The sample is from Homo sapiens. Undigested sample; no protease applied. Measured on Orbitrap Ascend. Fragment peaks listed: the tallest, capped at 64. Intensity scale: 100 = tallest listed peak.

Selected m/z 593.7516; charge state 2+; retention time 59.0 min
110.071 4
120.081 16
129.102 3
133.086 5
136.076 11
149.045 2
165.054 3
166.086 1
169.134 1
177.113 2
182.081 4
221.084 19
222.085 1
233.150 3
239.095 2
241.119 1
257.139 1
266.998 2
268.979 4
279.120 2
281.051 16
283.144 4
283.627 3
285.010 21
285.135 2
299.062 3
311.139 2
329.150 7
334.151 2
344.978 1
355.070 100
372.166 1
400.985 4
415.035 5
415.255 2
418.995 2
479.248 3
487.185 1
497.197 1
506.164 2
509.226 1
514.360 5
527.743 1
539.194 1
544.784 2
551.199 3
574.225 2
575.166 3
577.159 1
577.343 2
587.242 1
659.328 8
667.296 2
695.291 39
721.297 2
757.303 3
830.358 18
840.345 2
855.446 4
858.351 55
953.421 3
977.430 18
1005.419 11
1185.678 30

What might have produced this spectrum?
HFSHGEYFY (confidence 0.99)

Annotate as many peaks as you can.
110.07 immonium H, 120.08 immonium F, 136.08 immonium Y, 182.08 y(1), 257.14 a(2), 283.63 b(5)(2+), 285.14 b(2), 311.14 y(2)-H2O, 329.15 y(2), 372.17 b(3), 509.23 b(4), 667.30 a(6), 695.29 b(6), 830.36 a(7), 840.35 b(7)-H2O, 858.35 b(7), 977.43 a(8), 1005.42 b(8)

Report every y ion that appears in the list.
y1 and y2.

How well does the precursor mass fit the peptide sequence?
The calculated m/z comes out at 593.7513, for an error of +0.6 ppm.

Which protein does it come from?
DNA-dependent protein kinase catalytic subunit (PRKDC, P78527), residues 1552 to 1560.